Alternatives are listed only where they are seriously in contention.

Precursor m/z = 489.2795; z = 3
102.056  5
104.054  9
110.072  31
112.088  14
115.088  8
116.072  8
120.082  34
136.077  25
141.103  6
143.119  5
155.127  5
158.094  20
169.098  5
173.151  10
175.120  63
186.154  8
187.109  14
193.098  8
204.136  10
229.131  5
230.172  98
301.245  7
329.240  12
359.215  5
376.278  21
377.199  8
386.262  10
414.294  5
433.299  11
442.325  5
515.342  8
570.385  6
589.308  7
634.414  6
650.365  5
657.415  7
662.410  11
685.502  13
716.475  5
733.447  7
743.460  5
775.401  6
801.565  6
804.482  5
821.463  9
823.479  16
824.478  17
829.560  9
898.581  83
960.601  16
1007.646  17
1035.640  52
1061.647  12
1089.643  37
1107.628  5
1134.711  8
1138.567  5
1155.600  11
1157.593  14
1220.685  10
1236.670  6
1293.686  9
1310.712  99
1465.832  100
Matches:
#1 (+229.16)-EK(+229.16)LMEMAR (99%)
Formula: C57[13C]8H114N14[15N]2O17S2
Source protein: Response regulator, OmpR-family (ompR, Q0KBM3)
Location: 185-192
Protein's organism: Cupriavidus necator
Fragment annotation:
102.056  5 "imm E"
104.054  9 "imm M"
110.072  31 "unknown"
112.088  14 "imm R-NH3"
115.088  8 "unknown"
116.072  8 "unknown"
120.082  34 "unknown"
136.077  25 "unknown"
141.103  6 "unknown"
143.119  5 "unknown"
155.127  5 "unknown"
158.094  20 "y1-NH3"
169.098  5 "unknown"
173.151  10 "unknown"
175.120  63 "y1"
186.154  8 "unknown"
187.109  14 "unknown"
193.098  8 "unknown"
204.136  10 "unknown"
229.131  5 "y2-NH3"
230.172  98 "intact tag"
301.245  7 "unknown"
329.240  12 "unknown"
359.215  5 "b1"
376.278  21 "unknown"
377.199  8 "y3"
386.262  10 "unknown"
414.294  5 "unknown"
433.299  11 "unknown"
442.325  5 "unknown"
515.342  8 "unknown"
570.385  6 "unknown"
589.308  7 "unknown"
634.414  6 "unknown"
650.365  5 "unknown"
657.415  7 "unknown"
662.410  11 "unknown"
685.502  13 "unknown"
716.475  5 "b2"
733.447  7 "unknown"
743.460  5 "unknown"
775.401  6 "unknown"
801.565  6 "a3"
804.482  5 "unknown"
821.463  9 "unknown"
823.479  16 "unknown"
824.478  17 "unknown"
829.560  9 "b3"
898.581  83 "unknown"
960.601  16 "b4"
1007.646  17 "unknown"
1035.640  52 "unknown"
1061.647  12 "a5"
1089.643  37 "b5"
1107.628  5 "y7"
1134.711  8 "unknown"
1138.567  5 "unknown"
1155.600  11 "unknown"
1157.593  14 "unknown"
1220.685  10 "b6"
1236.670  6 "unknown"
1293.686  9 "unknown"
1310.712  99 "unknown"
1465.832  100 "p"

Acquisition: Biological source: Cupriavidus necator H16. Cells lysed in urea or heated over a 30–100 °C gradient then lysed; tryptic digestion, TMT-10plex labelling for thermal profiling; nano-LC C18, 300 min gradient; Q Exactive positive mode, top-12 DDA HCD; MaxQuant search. The sample: strain: H16; material: cells. The sample was digested using trypsin. The peptides were measured on Q Exactive. Peaks come from MaxQuant's processed lists, in which most multiply charged fragments are given as 1+.